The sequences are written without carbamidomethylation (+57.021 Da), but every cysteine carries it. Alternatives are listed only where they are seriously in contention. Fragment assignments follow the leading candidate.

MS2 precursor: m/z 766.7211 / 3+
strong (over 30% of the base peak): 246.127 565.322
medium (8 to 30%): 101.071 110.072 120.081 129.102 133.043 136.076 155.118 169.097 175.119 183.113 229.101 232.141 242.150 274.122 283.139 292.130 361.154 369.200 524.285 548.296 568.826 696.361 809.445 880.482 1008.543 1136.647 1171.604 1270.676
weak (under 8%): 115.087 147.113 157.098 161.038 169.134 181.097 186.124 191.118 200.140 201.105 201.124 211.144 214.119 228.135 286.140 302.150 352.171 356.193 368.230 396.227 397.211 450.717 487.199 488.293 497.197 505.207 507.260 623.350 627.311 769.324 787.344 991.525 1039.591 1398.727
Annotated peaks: {"y1": 175.119, "y2": 232.141, "y3": 369.200, "y5": 565.322, "y6": 696.361, "y7": 809.445, "y8": 880.482, "y9": 1008.543, "y10": 1171.604, "y11": 1270.676, "y12": 1398.727, "b2": 274.122, "b3": 361.154, "b5": 505.207, "b8": 787.344, "y3-NH3": 352.171, "y5-NH3": 548.296, "b5-H2O": 487.199, "b8-H2O": 769.324, "a1": 133.043, "a2": 246.127, "PA internal": 169.097, "LS-H2O internal": 183.113, "NL-CO internal": 200.140, "MP-CO internal": 201.105, "LS internal": 201.124, "NL internal": 228.135, "MP internal": 229.101, "LQ internal": 242.150, "PAN internal": 283.139, "YQ internal": 292.130, "NLQ internal": 356.193, "PANL internal": 396.227, "PANLQ internal": 524.285, "PANLQV internal": 623.350, "imm(Q)": 101.071, "imm(H)": 110.072, "imm(Y)": 136.076}
Match: CLSGSPANLQVYQAIMPVHGR - 99%
Elemental formula: C99H160N30O29S2
Calculated mass: 2297.1409 Da
Intensity explained: 75%
Backbone bonds with an ion: 15 of 20
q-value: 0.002
Source protein: Serine hydroxymethyltransferase, cytosolic (for, P34898)
Residues: 109-129
Termini: one end was not made by the enzyme

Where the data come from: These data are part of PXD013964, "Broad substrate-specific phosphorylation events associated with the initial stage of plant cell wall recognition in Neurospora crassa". organism=Neurospora crassa. The sample: strain: FGSC 2489; genotype: wild type; medium: Vogel's salts, pre-grown on 2% sucrose; treatment: D-galacturonic acid + L-rhamnose; dose: 1 mM each; time: 2 minute. Enzymatic digestion was performed using trypsin. Which instrument? Q Exactive.